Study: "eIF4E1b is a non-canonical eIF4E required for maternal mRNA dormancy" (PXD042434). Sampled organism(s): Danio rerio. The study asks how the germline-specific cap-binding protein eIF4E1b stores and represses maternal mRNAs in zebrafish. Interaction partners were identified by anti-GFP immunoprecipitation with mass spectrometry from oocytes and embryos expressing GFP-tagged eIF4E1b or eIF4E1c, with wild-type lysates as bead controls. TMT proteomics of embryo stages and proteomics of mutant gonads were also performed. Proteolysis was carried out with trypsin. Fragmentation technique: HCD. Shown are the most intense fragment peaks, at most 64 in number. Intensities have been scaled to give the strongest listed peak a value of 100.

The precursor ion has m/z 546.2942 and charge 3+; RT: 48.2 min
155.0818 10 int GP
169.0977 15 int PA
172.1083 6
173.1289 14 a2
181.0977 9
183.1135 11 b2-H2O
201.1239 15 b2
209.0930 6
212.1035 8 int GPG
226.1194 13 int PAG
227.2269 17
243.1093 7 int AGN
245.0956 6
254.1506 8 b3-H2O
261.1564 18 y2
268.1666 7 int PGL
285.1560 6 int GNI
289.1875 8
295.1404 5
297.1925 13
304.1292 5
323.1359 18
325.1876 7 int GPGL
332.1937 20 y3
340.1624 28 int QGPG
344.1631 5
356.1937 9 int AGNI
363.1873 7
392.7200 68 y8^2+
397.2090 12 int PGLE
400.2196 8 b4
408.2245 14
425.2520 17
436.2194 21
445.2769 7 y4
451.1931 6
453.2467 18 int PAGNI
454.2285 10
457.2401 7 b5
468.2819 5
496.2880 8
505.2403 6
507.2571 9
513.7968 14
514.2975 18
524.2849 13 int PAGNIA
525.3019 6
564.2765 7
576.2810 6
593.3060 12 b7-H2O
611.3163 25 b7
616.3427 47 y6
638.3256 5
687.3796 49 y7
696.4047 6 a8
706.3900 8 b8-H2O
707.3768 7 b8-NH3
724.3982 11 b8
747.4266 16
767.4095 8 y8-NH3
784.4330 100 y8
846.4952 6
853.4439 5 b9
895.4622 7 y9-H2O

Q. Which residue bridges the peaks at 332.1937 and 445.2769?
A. Measured gap 113.0832 versus residue mass 113.0841: a match to leucine or isoleucine (L/I).

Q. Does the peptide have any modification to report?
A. No, none.

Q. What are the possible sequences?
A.
1) VTAQGPGLEPAGNIANK, probability 99%

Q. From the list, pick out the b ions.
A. b2, b4, b5, b7, b8 and b9.

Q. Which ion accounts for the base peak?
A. That's y8 at m/z 784.4330, in other words the last 8 residues (PAGNIANK), charge 1+.

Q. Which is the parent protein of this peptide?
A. Filamin-A isoform X1 (flna, A0A8M3AYA1), residues 386 to 402.

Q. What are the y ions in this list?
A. y2, y3, y4, y6, y7 and y8.